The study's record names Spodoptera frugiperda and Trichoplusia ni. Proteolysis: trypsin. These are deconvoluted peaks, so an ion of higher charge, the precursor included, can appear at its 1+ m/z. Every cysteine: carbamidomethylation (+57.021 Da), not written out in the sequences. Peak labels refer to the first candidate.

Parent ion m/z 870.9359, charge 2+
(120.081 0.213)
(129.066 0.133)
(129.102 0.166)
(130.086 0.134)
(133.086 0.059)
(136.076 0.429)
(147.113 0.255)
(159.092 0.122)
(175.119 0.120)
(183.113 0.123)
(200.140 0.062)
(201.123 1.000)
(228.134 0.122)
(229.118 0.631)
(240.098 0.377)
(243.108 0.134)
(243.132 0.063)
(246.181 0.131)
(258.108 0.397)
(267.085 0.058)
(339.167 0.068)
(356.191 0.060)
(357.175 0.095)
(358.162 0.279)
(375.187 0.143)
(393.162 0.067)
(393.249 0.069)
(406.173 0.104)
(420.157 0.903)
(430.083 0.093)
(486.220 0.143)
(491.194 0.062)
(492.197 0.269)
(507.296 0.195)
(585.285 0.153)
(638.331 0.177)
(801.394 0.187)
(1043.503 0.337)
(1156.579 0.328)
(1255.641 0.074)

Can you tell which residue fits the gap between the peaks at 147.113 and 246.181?
Subtraction gives 99.068, which matches the residue mass of valine (V) (99.068).

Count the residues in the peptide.
It contains 14 residues.

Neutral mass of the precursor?
The value is 1739.857 Da, the product of (m/z − 1.00728) and 2.

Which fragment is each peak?
147.113 y1; 246.181 y2; 393.249 y3; 507.296 y4; 638.331 y5; 801.394 y6; 1043.503 y8; 1156.579 y9; 1255.641 y10; 229.118 b2; 358.162 b3; 486.220 b4; 585.285 b5; 129.102 y1-18; 130.086 y1-17; 201.123 a2; 200.140 int. QV-28; 228.134 int. QV; 240.098 int. EQ-18; 243.108 int. NQ; 243.132 int. LE; 258.108 int. EQ; 339.167 int. EQV-18; 356.191 int. LNQ; 357.175 int. EQV; 393.162 int. MNF; 406.173 int. NQY; 120.081 Imm-F; 136.076 Imm-Y

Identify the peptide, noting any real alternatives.
DLEQVLNQYMNFVK
Probability: 0.99